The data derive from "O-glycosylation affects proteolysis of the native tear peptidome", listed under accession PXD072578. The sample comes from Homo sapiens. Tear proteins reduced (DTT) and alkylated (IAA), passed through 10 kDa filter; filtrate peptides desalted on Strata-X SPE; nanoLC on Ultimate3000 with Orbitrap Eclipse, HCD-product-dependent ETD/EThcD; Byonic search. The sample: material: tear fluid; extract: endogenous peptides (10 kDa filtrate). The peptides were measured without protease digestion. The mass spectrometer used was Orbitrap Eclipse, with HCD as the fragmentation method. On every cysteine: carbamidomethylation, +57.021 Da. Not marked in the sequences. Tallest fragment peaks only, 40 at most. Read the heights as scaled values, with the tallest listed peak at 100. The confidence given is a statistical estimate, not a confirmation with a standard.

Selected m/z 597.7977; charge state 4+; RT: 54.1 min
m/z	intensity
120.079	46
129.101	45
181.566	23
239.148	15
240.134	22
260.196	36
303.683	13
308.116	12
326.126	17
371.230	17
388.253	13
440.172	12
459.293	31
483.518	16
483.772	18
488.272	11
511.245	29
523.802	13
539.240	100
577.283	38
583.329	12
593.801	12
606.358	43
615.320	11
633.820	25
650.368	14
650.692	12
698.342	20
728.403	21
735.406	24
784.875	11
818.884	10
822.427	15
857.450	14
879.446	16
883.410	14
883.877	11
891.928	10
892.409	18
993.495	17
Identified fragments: 260.196 y2, 388.253 y3, 459.293 y4, 606.358 y5, 303.683 y5++, 735.406 y6, 822.427 y7, 879.446 y8, 993.495 y9, 326.126 b3, 440.172 b5, 539.240 b6, 577.283 b12++, 633.820 b13++, 698.342 b14++, 891.928 b18++, 371.230 y3-NH3, 308.116 b3-H2O, 818.884 b17-NH3++, 883.410 b18-NH3++, 511.245 a6, 615.320 internal PGGKQF, 120.079 Imm-F
Top hit: GMHGGVPGGKQFIENGSEFAQKL, 0.99
Formula: C105H162N30O32S; Bond coverage: 13 of 22; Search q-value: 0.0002